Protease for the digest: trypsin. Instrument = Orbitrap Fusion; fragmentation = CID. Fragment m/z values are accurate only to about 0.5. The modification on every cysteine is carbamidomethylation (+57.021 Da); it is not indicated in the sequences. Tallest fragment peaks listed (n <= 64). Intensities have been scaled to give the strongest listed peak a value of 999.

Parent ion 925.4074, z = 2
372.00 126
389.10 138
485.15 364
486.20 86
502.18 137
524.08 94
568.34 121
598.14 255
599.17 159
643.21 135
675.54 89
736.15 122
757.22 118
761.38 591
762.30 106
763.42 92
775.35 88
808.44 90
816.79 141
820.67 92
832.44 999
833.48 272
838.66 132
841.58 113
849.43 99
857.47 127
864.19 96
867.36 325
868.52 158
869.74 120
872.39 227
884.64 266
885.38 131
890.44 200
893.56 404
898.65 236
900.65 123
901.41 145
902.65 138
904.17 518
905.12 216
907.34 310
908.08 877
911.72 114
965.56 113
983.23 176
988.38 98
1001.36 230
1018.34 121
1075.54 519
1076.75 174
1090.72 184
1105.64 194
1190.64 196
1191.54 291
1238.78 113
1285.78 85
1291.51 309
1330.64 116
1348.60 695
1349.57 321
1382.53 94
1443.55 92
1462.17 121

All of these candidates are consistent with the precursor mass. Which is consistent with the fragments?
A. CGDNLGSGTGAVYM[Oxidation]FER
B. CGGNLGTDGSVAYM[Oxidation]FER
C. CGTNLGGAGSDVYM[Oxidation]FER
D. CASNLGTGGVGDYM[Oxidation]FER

B, that is, CGGNLGTDGSVAYM[Oxidation]FER.

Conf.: 0.99
What each peak is: 389.10 (b4) | 485.15 (b5-NH3) | 486.20 (b5-NH3 iso1) | 502.18 (b5) | 643.21 (b7-NH3) | 761.38 (y5) | 762.30 (y5 iso1) | 775.35 (b8) | 832.44 (y6) | 833.48 (y6 iso1) | 901.41 (b10-H2O) | 1018.34 (b11 or y8) | 1075.54 (y9) | 1190.64 (y10) | 1291.51 (y11) | 1330.64 (y12-H2O) | 1348.60 (y12) | 1349.57 (y12 iso1) | 1382.53 (b14-NH3)